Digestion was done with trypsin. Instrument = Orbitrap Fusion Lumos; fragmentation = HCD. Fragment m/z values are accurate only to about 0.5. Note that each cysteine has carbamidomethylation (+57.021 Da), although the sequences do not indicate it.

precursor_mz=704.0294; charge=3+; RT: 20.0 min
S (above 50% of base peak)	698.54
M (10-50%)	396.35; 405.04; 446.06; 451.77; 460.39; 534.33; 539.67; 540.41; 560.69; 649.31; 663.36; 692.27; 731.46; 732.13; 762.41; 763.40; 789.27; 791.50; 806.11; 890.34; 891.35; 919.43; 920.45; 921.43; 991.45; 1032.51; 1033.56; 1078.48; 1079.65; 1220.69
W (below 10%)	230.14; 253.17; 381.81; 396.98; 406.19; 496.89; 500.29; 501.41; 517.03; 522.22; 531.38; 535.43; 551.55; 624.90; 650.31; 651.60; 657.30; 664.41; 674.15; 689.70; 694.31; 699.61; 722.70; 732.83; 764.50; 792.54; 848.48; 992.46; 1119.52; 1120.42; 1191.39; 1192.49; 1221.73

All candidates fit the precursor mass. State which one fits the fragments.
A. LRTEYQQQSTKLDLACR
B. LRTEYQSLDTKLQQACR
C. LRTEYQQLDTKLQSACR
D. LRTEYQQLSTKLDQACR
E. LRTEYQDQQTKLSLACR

(D)

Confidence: almost certain
Fragment annotation: b2-NH3 (253.17) | y6²⁺ (381.81) | b6²⁺ (396.35) | b7²⁺ (460.39) | b4 (500.29) | b8²⁺ (517.03) | y4 (534.33) | y4 isotope (535.43) | y9²⁺ (539.67) | b9²⁺ (560.69) | y5 (649.31) | y5 isotope (650.31) | b5 (663.36) | b12²⁺ (731.46) | y6 (762.41) | y6 isotope (763.40) | b13²⁺ (789.27) | b6 (791.50) | b6 isotope (792.54) | y13²⁺ (806.11) | y7 (890.34) | b7 (919.43) | b7 isotope (920.45) | y8 (991.45) | y8 isotope (992.46) | b8 (1032.51) | y9 (1078.48) | y9 isotope (1079.65) | b9 (1119.52) | y10 (1191.39) | y10 isotope (1192.49) | b10 (1220.69) | b10 isotope (1221.73)